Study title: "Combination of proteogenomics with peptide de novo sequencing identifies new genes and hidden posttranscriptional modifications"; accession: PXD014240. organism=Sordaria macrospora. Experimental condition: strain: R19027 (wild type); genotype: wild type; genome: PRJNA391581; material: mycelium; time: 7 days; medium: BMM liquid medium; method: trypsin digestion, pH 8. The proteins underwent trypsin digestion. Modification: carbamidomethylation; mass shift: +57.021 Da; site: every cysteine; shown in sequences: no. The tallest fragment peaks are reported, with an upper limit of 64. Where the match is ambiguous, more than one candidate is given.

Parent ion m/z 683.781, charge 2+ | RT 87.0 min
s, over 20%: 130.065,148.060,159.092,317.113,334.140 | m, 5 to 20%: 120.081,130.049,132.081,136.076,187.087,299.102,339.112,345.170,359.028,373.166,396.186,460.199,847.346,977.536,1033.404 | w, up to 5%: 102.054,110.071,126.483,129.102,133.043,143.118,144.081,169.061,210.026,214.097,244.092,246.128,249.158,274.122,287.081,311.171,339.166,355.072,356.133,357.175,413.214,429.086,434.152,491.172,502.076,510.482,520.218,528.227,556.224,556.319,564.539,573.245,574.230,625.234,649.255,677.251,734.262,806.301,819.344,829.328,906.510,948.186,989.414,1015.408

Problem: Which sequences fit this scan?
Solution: EGGLGCCLWWE (high)

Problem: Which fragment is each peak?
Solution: {"y1": 148.060, "y2": 334.140, "y3": 520.218, "b3": 244.092, "b4": 357.175, "b6": 574.230, "b7": 734.262, "b8": 847.346, "b9": 1033.404, "y1-H2O": 130.049, "b2-H2O": 169.061, "b4-H2O": 339.166, "b5-H2O": 396.186, "b6-H2O": 556.224, "b8-H2O": 829.328, "b9-H2O": 1015.408, "a1": 102.054, "a8": 819.344, "int(CL-CO)": 246.128, "int(CL)": 274.122, "int(WW-CO)": 345.170, "int(WW)": 373.166, "int(CCL)": 434.152, "int(CLW)": 460.199, "int(LGCC)": 491.172, "immonium C(cam)": 133.043, "immonium W": 159.092}

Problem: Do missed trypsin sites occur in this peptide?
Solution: Zero.